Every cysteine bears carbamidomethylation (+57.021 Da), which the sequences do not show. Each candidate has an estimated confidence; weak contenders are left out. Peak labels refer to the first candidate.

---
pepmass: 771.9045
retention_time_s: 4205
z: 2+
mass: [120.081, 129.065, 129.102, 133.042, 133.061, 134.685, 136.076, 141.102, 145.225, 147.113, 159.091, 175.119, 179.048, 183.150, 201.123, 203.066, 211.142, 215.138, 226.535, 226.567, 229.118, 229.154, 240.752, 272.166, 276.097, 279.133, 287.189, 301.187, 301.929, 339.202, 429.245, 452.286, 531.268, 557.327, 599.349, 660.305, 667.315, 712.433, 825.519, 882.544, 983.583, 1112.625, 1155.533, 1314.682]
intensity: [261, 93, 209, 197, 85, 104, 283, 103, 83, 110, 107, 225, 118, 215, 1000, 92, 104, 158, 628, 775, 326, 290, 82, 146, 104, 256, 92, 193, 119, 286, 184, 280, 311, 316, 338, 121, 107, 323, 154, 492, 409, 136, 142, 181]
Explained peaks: y1-H2O (129.102), y1 (147.113), a2 (201.123), b2 (229.118), y3 (301.187), y4 (429.245), y6 (599.349), y7 (712.433), y8 (825.519), y9 (882.544), y10 (983.583), y11 (1112.625), y13 (1314.682)
Sequence: DISDETGLIAVQGPK
Posterior probability: 99%
Next best: -
Calculated mass: 1541.7937 Da
Error: +0.5 ppm
Cleavages seen: 10 of 14
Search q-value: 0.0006
Precursor neutral mass: 1541.794 Da
Stretches of unproven order: D1-I2, S3-D4, A10-V11, G13-P14

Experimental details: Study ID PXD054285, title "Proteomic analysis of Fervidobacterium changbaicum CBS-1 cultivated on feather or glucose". Biological source: Fervidobacterium changbaicum. Recorded for this sample: strain: CBS-1; genome: CP026721. The digestion used trypsin. Instrument = Orbitrap Exploris 480.